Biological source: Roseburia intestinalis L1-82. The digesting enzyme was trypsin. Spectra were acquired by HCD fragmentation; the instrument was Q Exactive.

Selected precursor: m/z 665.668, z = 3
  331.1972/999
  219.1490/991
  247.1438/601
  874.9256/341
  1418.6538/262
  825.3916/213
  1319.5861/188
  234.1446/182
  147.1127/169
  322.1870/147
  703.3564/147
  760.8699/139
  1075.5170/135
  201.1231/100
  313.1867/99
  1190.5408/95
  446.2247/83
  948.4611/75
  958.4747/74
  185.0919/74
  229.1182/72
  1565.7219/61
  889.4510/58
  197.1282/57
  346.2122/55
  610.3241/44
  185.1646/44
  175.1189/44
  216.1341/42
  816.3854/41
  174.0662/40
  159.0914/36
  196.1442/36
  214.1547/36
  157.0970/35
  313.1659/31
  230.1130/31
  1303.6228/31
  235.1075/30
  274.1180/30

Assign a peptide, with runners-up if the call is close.
VFVEDGEGIRTQAFDPSK [99%]

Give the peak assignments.
147.1127: y1 | 157.0970: y3-H2O++ | 185.0919: internal PS | 201.1231: internal VE-CO | 216.1341: y2-H2O | 219.1490: a2 | 229.1182: internal VE | 230.1130: internal TQ | 234.1446: y2 | 247.1438: b2 | 313.1867: y3-H2O | 331.1972: y3 | 346.2122: b3 | 446.2247: y4 | 610.3241: y11++ | 703.3564: y13++ | 760.8699: y14++ | 816.3854: y15-H2O++ | 825.3916: y15++ | 874.9256: y16++ | 948.4611: y17++

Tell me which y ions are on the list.
y1, y2, y3, y4, y11, y13, y14, y15, y16 and y17.

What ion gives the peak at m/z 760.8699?
The identity of the m/z 760.8699 peak is y14++: the last 14 residues (DGEGIRTQAFDPSK), charge 2+.

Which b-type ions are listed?
b2 and b3.

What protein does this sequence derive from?
Inosine monophosphate cyclohydrolase-like domain-containing protein (RIL182_03083, A0AAQ2Z8L9), residues 48 to 65; it is shared, with other genes numbering 1.